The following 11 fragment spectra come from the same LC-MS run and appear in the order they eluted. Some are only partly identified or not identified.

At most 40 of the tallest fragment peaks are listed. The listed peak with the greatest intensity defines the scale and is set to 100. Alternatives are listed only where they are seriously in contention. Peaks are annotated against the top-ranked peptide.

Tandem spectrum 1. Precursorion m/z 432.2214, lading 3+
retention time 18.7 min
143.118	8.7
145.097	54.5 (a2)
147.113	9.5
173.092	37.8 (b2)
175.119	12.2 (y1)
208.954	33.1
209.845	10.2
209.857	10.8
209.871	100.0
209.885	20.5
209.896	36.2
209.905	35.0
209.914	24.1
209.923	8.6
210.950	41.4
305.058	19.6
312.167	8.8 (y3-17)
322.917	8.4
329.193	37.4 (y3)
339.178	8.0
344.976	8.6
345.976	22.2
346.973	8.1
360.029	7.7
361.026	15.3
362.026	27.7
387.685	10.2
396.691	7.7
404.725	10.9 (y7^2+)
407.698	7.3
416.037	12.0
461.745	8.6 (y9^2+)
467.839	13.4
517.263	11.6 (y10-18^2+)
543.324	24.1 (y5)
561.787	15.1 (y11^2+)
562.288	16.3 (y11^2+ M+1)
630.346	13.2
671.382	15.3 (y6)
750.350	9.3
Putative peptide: TAAEGGHQTIPGR - 95%

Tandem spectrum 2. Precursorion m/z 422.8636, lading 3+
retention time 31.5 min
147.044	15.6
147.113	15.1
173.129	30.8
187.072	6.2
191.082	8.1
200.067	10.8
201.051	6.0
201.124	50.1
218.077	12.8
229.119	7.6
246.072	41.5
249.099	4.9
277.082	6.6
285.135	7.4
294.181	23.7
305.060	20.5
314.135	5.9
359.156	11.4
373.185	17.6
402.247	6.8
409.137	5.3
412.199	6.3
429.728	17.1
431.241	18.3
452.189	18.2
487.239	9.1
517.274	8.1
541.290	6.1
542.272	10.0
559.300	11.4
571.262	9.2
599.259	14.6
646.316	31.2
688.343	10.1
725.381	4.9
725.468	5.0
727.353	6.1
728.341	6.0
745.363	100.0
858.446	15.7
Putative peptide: none found

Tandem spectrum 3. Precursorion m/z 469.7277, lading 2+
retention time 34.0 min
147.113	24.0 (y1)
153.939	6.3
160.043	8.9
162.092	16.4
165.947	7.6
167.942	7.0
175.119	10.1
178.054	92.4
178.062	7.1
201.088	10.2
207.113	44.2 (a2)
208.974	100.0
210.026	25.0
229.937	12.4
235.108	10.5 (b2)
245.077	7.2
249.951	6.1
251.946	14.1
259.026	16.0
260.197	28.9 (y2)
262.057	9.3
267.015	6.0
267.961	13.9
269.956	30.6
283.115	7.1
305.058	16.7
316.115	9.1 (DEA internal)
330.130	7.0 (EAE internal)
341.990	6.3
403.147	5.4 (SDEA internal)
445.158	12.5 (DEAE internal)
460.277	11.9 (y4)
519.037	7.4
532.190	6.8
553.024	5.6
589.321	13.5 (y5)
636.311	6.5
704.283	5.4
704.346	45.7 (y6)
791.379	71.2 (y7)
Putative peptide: FSDEAELK - 99%

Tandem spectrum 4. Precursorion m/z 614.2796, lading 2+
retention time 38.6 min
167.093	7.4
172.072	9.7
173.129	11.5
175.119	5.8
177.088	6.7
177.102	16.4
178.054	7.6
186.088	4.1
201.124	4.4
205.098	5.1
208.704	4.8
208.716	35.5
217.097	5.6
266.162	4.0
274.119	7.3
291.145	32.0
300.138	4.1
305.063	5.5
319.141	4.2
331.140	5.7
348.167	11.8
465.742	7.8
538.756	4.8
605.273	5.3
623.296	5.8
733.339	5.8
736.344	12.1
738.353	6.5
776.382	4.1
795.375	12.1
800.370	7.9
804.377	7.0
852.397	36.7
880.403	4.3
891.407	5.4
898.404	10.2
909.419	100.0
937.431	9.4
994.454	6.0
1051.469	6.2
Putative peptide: unidentified

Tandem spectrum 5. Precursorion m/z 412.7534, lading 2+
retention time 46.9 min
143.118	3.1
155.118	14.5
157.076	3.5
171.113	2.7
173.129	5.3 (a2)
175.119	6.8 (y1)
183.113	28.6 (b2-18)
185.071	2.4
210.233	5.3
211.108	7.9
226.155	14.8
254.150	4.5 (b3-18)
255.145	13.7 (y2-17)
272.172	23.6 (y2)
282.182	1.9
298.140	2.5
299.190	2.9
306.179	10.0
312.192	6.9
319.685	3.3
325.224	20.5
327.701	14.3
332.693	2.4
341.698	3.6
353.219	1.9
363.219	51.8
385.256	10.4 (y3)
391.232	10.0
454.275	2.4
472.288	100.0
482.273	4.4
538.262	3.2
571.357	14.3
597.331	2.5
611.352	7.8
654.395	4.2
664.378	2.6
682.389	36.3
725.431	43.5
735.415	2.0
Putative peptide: TVAPALPR - 35%; VTAPALPR - 10%

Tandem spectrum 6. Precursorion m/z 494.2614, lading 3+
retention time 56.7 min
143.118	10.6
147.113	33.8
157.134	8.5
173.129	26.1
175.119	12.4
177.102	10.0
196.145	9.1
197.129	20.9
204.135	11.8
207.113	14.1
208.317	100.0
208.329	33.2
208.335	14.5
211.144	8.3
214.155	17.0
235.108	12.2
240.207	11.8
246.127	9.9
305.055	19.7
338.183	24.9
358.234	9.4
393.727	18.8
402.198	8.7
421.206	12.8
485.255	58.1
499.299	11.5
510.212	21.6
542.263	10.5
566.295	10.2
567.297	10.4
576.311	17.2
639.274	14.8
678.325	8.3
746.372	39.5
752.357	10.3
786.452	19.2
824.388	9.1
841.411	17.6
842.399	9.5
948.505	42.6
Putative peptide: no confident match

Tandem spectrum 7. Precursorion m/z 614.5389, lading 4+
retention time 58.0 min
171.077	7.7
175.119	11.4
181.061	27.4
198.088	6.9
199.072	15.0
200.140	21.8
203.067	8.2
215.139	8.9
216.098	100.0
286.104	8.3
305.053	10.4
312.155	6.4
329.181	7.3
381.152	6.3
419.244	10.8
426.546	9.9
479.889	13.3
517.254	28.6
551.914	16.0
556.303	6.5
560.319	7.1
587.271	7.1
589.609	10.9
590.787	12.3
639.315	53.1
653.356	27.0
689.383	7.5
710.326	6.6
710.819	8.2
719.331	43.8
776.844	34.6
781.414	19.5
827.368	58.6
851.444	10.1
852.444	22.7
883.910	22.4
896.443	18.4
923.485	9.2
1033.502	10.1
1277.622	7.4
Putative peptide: not identified

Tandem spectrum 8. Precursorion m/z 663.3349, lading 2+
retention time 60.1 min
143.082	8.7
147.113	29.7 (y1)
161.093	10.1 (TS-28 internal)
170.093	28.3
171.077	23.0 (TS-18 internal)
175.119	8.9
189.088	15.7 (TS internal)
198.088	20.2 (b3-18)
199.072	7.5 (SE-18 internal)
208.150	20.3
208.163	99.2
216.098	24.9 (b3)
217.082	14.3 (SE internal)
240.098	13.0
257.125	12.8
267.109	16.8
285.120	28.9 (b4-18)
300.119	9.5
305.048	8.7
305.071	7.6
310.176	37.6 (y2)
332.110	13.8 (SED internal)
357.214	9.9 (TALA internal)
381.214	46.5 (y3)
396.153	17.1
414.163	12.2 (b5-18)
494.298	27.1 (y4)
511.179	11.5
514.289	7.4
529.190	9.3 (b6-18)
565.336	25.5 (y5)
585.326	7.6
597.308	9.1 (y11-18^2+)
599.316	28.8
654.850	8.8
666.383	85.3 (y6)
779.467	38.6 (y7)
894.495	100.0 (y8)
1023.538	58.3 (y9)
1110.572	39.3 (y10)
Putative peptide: GGTSEDITALAYK - 99%

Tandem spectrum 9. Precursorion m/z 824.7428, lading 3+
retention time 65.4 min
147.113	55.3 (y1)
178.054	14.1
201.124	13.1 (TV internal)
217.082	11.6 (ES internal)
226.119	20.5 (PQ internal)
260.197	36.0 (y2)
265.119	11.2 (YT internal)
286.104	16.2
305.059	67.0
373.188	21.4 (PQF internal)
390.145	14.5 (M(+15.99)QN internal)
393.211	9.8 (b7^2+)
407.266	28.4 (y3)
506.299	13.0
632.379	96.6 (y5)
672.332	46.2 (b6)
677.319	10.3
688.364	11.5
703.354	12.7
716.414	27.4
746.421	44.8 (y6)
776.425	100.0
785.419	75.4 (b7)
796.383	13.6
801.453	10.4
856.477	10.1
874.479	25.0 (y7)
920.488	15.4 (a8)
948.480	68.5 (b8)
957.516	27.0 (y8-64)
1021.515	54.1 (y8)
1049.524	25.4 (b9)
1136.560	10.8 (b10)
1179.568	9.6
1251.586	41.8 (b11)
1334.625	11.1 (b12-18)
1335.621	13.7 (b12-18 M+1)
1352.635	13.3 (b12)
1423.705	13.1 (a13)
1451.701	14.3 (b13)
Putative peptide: IRGESELYTSDTVM(+15.99)QNPQFIK - 99%

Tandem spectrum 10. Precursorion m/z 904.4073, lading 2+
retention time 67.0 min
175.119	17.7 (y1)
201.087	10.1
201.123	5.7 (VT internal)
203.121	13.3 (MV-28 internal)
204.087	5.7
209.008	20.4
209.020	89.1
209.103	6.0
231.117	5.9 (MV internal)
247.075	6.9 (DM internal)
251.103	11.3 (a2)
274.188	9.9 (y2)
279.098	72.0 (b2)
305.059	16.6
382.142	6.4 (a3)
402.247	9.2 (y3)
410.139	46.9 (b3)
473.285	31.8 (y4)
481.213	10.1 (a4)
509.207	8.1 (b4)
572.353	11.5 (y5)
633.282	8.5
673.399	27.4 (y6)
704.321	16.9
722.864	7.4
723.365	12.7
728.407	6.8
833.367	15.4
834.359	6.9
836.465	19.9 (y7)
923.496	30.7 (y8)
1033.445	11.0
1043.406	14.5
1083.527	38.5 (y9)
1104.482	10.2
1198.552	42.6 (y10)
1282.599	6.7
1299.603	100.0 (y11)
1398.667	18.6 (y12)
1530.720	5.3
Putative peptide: YDMVTDC(+57.02)SYTVAQVR - 99%

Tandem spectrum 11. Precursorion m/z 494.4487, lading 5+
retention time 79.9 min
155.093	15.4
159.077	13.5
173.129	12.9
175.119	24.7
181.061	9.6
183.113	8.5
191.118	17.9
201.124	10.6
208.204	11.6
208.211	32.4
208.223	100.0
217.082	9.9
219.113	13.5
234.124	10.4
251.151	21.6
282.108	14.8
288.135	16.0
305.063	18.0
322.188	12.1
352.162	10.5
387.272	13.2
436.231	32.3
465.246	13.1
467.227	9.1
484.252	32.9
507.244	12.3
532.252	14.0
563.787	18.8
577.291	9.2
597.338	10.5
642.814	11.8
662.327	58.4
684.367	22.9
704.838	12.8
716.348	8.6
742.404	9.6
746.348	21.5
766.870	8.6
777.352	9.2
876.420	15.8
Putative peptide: no reliable match

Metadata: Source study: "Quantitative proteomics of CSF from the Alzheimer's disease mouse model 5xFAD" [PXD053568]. Taxon: Mus musculus. The study tests how amyloid pathology in the 5xFAD Alzheimer's disease mouse model changes the cerebrospinal fluid proteome, using an improved CSF collection method. CSF from 7-month-old 5xFAD mice and wild-type littermates (n = 5 each) was analysed by label-free LC-MS/MS with both data-dependent and data-independent acquisition. Sample details: material: cerebrospinal fluid. The digesting enzyme was trypsin. Setup: Q Exactive HF, HCD.